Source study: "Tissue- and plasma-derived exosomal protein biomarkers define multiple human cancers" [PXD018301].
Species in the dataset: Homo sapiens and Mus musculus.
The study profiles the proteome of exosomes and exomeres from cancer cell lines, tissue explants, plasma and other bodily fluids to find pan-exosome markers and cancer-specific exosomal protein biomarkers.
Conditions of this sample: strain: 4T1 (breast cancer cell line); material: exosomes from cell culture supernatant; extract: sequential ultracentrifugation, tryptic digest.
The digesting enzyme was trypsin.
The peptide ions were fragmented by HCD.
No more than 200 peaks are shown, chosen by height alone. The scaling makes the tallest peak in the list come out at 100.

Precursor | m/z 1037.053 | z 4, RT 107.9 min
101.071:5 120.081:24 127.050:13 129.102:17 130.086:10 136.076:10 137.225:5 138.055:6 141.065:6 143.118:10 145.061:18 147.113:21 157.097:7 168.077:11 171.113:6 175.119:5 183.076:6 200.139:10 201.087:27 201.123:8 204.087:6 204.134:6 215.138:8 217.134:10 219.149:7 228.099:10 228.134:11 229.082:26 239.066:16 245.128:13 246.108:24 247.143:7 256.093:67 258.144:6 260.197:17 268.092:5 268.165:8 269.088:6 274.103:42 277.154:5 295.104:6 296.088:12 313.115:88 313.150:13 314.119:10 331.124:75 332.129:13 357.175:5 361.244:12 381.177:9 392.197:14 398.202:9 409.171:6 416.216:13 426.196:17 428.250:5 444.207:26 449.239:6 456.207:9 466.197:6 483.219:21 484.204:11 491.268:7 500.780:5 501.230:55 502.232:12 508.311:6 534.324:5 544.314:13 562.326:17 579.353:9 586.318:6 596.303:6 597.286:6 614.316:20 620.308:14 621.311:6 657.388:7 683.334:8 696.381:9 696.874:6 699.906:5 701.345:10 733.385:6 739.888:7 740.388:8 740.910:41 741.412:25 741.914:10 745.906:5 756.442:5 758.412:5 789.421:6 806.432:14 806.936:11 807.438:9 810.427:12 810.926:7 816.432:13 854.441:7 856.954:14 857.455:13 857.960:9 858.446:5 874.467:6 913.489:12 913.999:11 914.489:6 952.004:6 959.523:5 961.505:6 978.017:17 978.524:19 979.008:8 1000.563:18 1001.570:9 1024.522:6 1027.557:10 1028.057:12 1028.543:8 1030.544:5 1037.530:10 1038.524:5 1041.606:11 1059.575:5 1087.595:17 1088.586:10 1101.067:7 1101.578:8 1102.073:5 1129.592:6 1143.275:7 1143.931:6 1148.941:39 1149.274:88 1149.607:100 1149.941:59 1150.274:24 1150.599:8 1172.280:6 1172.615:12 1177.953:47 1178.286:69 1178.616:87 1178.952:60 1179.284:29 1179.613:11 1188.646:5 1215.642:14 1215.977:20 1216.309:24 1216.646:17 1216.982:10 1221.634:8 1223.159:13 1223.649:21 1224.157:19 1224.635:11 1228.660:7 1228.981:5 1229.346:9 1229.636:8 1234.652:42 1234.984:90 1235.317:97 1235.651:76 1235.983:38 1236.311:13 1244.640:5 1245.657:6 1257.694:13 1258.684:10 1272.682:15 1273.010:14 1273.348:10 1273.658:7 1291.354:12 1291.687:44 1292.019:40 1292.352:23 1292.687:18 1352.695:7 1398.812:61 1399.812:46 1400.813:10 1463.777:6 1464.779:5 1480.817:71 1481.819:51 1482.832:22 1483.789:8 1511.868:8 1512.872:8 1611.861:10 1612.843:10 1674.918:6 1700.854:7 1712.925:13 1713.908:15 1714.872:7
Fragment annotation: 147.113 is y1, 260.197 is y2, 361.244 is y3, 508.311 is y4, 579.353 is y5, 1480.817 is y13, 740.910 is y13 2+, 1611.861 is y14, 806.432 is y14 2+, 1712.925 is y15, 856.954 is y15 2+, 913.489 is y16 2+, 978.017 is y17 2+, 1027.557 is y18 2+, 1101.067 is y19 2+, 1223.159 is y21 2+, 858.446 is y22 3+, 1148.941 is y30 3+, 1177.953 is y31 3+, 1215.642 is y32 3+, 1234.652 is y33 3+, 1291.354 is y35 3+, 274.103 is b2, 331.124 is b3, 444.207 is b4, 501.230 is b5, 614.316 is b6, 701.345 is b7, 1612.843 is b29 2+, 129.102 is y1-H2O, 130.086 is y1-NH3, 562.326 is y5-NH3, 1463.777 is y13-NH3, 1713.908 is y30-H2O 2+, 256.093 is b2-H2O, 313.115 is b3-H2O, 426.196 is b4-H2O, 483.219 is b5-H2O, 596.303 is b6-H2O, 683.334 is b7-H2O, 145.061 is a1, 246.108 is a2, 416.216 is a4, 586.318 is a6, 143.118 is int. GL-CO, 171.113 is int. GL, 183.076 is int. EA-H2O, 201.087 is int. EA, 201.123 is int. LS, 215.138 is int. LT, 217.134 is int. PF-CO, 219.149 is int. VF-CO, 228.134 is int. GLG, 245.128 is int. PF, 247.143 is int. VF, 258.144 is int. GLS, 357.175 is int. SPTA, 392.197 is int. PFF, 491.268 is int. PFFV, 620.308 is int. PFFVE, 101.071 is imm Q, 120.081 is imm F, 136.076 is imm Y, 314.119 is b3-H2O 13C, 332.129 is b3 13C, 502.232 is b5 13C, 621.311 is int. PFFVE 13C, 741.412 is y13 2+ 13C, 741.914 is y13 2+ 13C2, 806.936 is y14 2+ 13C, 807.438 is y14 2+ 13C2, 857.455 is y15 2+ 13C, 857.960 is y15 2+ 13C2, 913.999 is y16 2+ 13C, 978.524 is y17 2+ 13C, 1028.057 is y18 2+ 13C, 1101.578 is y19 2+ 13C, 1102.073 is y19 2+ 13C2, 1149.274 is y30 3+ 13C, 1149.607 is y30 3+ 13C2, 1149.941 is y30 3+ 13C3, 1178.286 is y31 3+ 13C, 1178.616 is y31 3+ 13C2, 1178.952 is y31 3+ 13C3, 1215.977 is y32 3+ 13C, 1216.309 is y32 3+ 13C2, 1216.646 is y32 3+ 13C3, 1234.984 is y33 3+ 13C, 1235.317 is y33 3+ 13C2, 1235.651 is y33 3+ 13C3, 1291.687 is y35 3+ 13C, 1292.019 is y35 3+ 13C2, 1292.352 is y35 3+ 13C3, 1464.779 is y13-NH3 13C, 1481.819 is y13 13C, 1482.832 is y13 13C2
Potential peptides:
1) (+57.02)-DTGLGLSPTASLRVFQPFFVELTMPYSVIRGEAFTLK: 0.65
2) D(+57.02)TGLGLSPTASLRVFQPFFVELTMPYSVIRGEAFTLK: 0.05
The fragments leave the site open.
Precursor neutral mass: 4144.183 Da